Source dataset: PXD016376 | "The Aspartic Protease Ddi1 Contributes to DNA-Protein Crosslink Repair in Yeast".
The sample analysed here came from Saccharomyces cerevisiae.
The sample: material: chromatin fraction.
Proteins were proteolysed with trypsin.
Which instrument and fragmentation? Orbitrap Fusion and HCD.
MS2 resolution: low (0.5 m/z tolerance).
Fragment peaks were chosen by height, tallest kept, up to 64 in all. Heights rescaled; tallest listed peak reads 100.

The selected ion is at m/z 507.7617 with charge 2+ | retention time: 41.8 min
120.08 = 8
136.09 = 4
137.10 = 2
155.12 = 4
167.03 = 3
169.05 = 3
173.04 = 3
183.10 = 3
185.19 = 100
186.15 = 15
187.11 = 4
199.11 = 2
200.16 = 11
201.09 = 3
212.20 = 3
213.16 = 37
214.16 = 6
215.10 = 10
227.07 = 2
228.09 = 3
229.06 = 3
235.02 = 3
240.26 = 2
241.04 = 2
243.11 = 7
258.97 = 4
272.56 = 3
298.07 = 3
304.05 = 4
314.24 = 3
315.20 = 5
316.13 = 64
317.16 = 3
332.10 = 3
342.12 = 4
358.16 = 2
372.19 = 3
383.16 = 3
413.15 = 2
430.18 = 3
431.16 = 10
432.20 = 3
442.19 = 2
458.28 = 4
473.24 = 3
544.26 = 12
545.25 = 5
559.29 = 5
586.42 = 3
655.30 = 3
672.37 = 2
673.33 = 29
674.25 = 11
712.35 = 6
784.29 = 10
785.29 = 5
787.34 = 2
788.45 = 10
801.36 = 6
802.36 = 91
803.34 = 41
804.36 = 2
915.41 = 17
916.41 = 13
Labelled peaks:
ion	m/z
a2+ or y1+	185.19
b2+	213.16
a3+	314.24
y2+	316.13
b3+	342.12
y3-H2O+	413.15
y3+	431.16
y3+ M+1	432.20
y4+	544.26
y4+ M+1	545.25
y5-H2O+	655.30
y5+	673.33
y5+ M+1	674.25
y6-H2O+	784.29
y6+	802.36
y6+ M+1	803.34
y7+	915.41
y7+ M+1	916.41
Best match: VLEELDMR(+10)
Posterior probability: 0.99
PTMs: a heavy SILAC label on R8
Molecular formula: C36[13C]6H73N7[15N]4O15S
Matched intensity: 70%
Observed mass: 1013.509 Da